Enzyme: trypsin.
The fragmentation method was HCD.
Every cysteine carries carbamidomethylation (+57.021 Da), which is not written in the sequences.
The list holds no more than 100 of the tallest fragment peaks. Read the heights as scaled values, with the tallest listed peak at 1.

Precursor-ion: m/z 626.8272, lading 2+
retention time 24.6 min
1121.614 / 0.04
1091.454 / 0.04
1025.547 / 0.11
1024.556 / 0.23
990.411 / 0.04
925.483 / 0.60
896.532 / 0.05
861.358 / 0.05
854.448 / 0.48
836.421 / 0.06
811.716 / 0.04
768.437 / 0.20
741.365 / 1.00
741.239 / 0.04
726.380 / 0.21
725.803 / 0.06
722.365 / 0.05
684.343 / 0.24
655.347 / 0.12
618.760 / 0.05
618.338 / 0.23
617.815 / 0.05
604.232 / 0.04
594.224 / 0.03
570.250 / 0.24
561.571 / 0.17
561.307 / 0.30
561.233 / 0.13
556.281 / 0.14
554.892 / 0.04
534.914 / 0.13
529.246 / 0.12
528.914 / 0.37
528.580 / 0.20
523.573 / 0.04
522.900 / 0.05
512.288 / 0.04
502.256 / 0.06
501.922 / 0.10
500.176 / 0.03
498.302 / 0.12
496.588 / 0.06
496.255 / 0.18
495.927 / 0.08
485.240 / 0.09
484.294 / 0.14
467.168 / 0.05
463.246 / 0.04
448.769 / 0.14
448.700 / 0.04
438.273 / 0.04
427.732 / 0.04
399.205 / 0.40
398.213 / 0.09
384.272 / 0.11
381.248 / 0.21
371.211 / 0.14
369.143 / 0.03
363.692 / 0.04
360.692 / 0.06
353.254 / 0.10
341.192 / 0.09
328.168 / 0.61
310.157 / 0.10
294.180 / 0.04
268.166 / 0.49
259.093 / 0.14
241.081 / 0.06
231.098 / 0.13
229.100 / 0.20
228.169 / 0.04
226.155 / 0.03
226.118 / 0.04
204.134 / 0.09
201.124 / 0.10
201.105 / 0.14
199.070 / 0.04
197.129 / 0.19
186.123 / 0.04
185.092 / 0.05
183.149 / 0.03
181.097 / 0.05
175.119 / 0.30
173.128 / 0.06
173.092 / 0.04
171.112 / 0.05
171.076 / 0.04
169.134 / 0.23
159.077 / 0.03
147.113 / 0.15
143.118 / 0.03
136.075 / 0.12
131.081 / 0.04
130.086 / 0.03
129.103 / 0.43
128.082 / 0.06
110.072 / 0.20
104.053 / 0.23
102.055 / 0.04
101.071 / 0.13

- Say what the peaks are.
  147.11 -> y1 +K; 204.13 -> y2 +G; 341.19 -> y3 +H; 398.21 -> y4 +G; 485.24 -> y5 +S; 556.28 -> y6 +A; 684.34 -> y8 +GA; 741.37 -> y9 +G; 854.45 -> y10 +L; 427.73 -> y10^2+; 925.48 -> y11 +A; 463.25 -> y11^2+; 1024.56 -> y12 +V; 1121.61 -> y13 +P; 561.31 -> y13^2+; 229.10 -> b2 +MP; 328.17 -> b3 +V; 399.21 -> b4 +A; 512.29 -> b5 +L; 129.10 -> y1-H2O; 130.09 -> y1-NH3; 186.12 -> y2-H2O; 310.16 -> b3-H2O; 201.11 -> a2; 371.21 -> a4; 484.29 -> a5; 617.82 -> precursor-H2O^2+; 131.08 -> AS-CO internal; 143.12 -> VA-CO internal; 159.08 -> AS internal; 169.13 -> PV-CO internal; 171.11 -> VA internal; 197.13 -> PV internal; 268.17 -> PVA internal; 381.25 -> PVAL internal; 438.27 -> PVALG internal; 104.05 -> imm. M; 110.07 -> imm. H

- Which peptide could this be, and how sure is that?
  MPVALGGAASGHGK (secure)

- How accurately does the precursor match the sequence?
  m/z (calc) = 626.8270; error = +0.4 ppm.

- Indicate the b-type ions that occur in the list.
  b2, b3, b4 and b5.

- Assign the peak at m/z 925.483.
  Ion y11 is the peak at m/z 925.483: the last 11 residues (ALGGAASGHGK), charge 1+.